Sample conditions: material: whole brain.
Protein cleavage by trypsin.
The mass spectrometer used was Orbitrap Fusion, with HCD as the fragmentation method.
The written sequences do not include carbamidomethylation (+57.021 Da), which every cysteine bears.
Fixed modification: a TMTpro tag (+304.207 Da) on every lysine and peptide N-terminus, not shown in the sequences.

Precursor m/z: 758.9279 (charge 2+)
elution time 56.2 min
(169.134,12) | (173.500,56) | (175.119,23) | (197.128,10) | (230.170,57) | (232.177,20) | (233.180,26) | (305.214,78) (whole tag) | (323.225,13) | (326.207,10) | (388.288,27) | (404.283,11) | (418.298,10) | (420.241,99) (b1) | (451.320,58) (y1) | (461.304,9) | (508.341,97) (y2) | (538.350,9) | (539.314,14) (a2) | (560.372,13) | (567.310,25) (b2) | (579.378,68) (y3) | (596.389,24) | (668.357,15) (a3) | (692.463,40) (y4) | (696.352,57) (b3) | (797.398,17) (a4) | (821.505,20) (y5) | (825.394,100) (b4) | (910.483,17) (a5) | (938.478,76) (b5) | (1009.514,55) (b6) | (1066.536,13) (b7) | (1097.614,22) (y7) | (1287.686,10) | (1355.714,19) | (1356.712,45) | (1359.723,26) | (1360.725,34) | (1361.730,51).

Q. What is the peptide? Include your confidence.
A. DFEELAGK
Certainty: 99%

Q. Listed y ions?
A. y1, y2, y3, y4, y5 and y7.